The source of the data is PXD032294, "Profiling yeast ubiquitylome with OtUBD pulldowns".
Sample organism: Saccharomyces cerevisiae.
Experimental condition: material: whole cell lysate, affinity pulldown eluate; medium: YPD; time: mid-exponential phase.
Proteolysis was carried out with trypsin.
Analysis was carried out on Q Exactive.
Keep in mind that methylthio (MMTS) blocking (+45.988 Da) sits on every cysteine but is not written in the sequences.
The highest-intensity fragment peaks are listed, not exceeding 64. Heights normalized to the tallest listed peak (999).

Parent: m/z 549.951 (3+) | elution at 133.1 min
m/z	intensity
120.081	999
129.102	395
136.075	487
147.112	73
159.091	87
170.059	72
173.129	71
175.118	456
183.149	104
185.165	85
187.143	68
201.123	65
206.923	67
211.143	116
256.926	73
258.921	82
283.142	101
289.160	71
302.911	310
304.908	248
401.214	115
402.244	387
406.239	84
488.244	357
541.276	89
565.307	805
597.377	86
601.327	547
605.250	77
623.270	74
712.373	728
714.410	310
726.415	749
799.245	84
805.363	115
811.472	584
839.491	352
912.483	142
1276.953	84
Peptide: KDYDTLSLFYLNR, probability 0.99
PTMs: none
Formula: C76H114N18O23
Theoretical neutral mass: 1646.8304 Da
Cleavages seen: 7 of 12
Measured neutral mass: 1646.831 Da
Residues the ladder does not order: K1-T5, S7-L8
Identified fragments: 120.081 [immonium F], 136.075 [immonium Y], 173.129 [LS-CO internal], 175.118 [y1], 201.123 [LS internal], 289.160 [y2], 402.244 [y3], 565.307 [y4], 605.250 [b5-H2O], 623.270 [b5], 712.373 [y5], 805.363 [b7-H2O], 912.483 [y7]